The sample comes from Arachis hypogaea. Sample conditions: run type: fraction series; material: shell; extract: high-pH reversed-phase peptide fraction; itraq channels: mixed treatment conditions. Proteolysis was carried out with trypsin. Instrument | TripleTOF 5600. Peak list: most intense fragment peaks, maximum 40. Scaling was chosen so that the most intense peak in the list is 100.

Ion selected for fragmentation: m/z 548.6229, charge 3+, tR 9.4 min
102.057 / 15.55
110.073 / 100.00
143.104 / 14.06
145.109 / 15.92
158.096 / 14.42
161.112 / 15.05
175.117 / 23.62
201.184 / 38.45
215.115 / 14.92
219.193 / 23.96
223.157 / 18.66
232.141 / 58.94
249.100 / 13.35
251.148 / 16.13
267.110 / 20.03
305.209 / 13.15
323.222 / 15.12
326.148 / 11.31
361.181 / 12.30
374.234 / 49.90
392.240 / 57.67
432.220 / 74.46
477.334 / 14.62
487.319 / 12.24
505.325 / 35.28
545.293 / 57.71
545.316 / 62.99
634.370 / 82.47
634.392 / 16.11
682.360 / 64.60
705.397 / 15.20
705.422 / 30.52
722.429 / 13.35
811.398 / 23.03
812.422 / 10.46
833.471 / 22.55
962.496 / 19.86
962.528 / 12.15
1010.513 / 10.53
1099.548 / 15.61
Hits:
#1 [iTRAQ8plex]-SLEAQEHLAEGR 99%
Molecular formula: C62[13C]7H114N21[15N]O24
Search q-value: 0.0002
Observed mass: 1642.847 Da
Ion assignments: H immonium at 110.073 | y1-NH3 at 158.096 | y1 at 175.117 | y2-NH3 at 215.115 | y2 at 232.141 | int. HL at 251.148 | cleaved tag at 305.209 | y3 at 361.181 | b1 at 392.240 | y4 at 432.220 | a2 at 477.334 | b2-H2O at 487.319 | b2 at 505.325 | y5 at 545.293 | b3 at 634.370 | y6 at 682.360 | b4 at 705.397 | y7 at 811.398 | b5 at 833.471 | b6 at 962.496 | y9 at 1010.513 | b7 at 1099.548